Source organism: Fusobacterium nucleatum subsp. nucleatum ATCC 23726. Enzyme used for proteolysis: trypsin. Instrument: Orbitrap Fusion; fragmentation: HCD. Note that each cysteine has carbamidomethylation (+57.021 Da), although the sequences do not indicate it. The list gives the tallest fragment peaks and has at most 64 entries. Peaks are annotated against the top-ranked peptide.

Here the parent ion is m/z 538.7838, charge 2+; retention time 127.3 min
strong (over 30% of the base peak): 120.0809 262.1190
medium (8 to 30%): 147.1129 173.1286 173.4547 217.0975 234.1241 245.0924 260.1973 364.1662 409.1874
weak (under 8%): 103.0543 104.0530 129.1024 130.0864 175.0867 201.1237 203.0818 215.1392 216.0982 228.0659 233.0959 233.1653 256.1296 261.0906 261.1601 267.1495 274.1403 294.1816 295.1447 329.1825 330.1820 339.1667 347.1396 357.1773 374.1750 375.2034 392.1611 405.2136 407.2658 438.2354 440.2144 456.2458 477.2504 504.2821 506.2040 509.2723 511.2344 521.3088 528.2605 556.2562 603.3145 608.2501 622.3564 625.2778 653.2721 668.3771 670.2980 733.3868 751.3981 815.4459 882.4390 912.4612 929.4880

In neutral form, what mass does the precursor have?
By the relation M = (m/z − 1.00728) × 2, M is 1075.553 Da.

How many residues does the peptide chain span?
Number of residues: 8.

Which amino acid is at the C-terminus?
Residue: lysine (K).

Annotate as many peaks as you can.
120.0809 -> imm(F), 129.1024 -> y1-H2O, 130.0864 -> y1-NH3, 147.1129 -> y1, 234.1241 -> a2, 245.0924 -> b2-NH3, 260.1973 -> y2, 261.1601 -> y4²⁺, 262.1190 -> b2, 267.1495 -> internal FF-CO, 295.1447 -> internal FF, 375.2034 -> internal NFL, 392.1611 -> b3-NH3, 407.2658 -> y3, 409.1874 -> b3, 504.2821 -> y4-NH3, 521.3088 -> y4, 528.2605 -> a4, 556.2562 -> b4, 653.2721 -> b5-NH3, 668.3771 -> y5, 670.2980 -> b5, 815.4459 -> y6, 912.4612 -> y7-NH3, 929.4880 -> y7

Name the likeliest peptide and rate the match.
  FNFFNFLK	0.99

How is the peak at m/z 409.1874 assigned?
The peak at m/z 409.1874 is b3: the first 3 residues (FNF), charge 1+.

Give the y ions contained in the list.
y1, y2, y3, y4, y5, y6 and y7.

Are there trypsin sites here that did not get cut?
Zero missed sites.